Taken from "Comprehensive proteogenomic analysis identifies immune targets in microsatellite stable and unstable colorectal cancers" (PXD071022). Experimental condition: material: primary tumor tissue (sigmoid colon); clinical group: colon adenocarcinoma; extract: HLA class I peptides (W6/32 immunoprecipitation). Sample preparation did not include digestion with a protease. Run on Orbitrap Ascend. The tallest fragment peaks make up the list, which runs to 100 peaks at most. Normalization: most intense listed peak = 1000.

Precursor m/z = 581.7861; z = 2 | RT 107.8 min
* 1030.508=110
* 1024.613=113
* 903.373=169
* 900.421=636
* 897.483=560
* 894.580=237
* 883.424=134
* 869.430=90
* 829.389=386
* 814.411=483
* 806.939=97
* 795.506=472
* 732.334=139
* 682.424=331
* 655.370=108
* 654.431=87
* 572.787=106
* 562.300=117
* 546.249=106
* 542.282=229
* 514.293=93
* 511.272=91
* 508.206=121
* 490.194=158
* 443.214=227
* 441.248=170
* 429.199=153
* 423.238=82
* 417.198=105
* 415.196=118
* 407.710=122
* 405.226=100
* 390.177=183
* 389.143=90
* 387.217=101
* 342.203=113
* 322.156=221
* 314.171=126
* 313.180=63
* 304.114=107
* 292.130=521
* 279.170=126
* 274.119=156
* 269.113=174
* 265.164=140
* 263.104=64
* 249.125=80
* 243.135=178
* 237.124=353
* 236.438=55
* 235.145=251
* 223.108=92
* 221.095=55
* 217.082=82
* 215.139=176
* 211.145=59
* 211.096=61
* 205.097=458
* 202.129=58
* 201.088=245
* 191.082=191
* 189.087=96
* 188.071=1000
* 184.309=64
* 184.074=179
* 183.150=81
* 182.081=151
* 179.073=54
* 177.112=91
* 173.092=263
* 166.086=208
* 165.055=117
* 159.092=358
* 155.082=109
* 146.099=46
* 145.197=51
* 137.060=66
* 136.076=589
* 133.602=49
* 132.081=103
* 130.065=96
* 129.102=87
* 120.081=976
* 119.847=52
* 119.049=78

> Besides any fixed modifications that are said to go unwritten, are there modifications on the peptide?
Modifications to report: none.

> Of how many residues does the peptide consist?
Length: 10 residues.

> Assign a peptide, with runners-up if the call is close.
AEIEVLTDSW, 99%

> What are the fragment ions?
292.13 (y2); 205.10 (y1); 159.09 (imm. W); 173.09 (a2); 201.09 (b2); 542.28 (b5); 443.21 (b4); 490.19 (y4-H2O); 274.12 (y2-H2O); 314.17 (b3); 508.21 (y4); 342.20 (IEV internal); 655.37 (b6); 304.11 (TDS internal); 417.20 (LTDS internal); 389.14 (y3-H2O)

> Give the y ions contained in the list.
y1, y2 and y4.

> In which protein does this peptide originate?
Protein phosphatase EYA3 (EYA3, Q99504), residues 450 to 459.

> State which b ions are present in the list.
b2, b3, b4, b5 and b6.